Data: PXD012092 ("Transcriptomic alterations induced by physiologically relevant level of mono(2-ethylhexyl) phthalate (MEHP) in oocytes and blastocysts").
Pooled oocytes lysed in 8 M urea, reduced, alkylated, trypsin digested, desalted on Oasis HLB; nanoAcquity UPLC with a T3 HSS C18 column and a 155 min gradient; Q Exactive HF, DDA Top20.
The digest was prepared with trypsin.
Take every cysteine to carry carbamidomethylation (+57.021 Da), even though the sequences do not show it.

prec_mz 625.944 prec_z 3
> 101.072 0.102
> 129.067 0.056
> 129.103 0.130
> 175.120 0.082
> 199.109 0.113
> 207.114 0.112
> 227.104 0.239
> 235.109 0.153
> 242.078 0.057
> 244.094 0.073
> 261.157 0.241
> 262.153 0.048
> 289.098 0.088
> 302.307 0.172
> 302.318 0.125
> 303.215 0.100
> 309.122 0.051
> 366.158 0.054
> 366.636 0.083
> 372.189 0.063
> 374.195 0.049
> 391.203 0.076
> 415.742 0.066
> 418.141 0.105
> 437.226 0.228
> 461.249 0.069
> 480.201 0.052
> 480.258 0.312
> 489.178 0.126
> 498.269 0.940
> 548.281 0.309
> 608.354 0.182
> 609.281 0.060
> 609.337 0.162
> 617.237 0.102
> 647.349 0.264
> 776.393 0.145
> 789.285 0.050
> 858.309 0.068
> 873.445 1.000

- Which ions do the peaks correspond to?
  - y1, 175.12
- y4, 461.25
- y5, 548.28
- y6, 647.35
- y7, 776.39
- y8, 873.45
- y8++, 437.23
- b2, 289.10
- b3, 418.14
- b4, 489.18
- b5, 617.24
- b8-NH3, 858.31
- imm. Q, 101.07

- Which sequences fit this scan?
  CQEAQNGSQPEVSASQR
Conf.: fairly high, 90%
Competing matches: -

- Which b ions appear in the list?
  b2, b3, b4 and b5.

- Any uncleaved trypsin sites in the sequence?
  Count: 0.

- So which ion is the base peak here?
  Peak at m/z 873.445, assigned y8: the last 8 residues (PEVSASQR), charge 1+.

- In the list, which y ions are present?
  y1, y4, y5, y6, y7 and y8.